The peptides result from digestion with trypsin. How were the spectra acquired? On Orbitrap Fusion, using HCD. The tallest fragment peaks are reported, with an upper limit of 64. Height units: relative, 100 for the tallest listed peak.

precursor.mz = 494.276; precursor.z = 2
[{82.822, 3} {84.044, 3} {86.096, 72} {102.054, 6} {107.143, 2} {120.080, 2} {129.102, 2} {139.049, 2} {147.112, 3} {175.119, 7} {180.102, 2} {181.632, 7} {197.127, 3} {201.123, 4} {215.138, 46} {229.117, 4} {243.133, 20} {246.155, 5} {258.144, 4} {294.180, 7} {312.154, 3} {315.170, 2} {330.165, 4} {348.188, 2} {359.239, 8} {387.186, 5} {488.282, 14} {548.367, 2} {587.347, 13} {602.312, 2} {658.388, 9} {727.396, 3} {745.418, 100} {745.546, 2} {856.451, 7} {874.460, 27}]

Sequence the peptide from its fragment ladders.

Precursor: m/z 494.276; charge: 2+; neutral mass: 986.537 Da.

y series read C-terminus first; origin at water plus a proton (19.018):
y1 175.119: +156.101 = R
y2 246.155: +71.036 = A
y3 359.239: +113.084 = L/I
y4 488.282: +129.043 = E
y5 587.347: +99.065 = V
y6 658.388: +71.041 = A
y7 745.418: +87.030 = S
y8 874.460: +129.042 = E
Last y ion to MH+: 113.08 = L/I

b series read N-terminus first; origin at a proton (1.007):
b2 243.133: +242.126 = a gap that may be E + L/I, or K + N (this step gives no order)
b3 330.165: +87.032 = S

The peptide assignment is IESAVEIAR, for which the calculated mass is 986.540 Da. Telling L from I takes more than these masses.

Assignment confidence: 0.99
Assigned peaks:
84.044: imm E-H2O
86.096: imm L/I
102.054: imm E
175.119: y1
201.123: VE-CO internal
215.138: a2
229.117: VE internal
243.133: b2
246.155: y2
258.144: SAV internal
294.180: y5 2+
312.154: b3-H2O
330.165: b3
359.239: y3
387.186: ESAV internal
488.282: y4
587.347: y5
658.388: y6
745.418: y7
856.451: y8-H2O
874.460: y8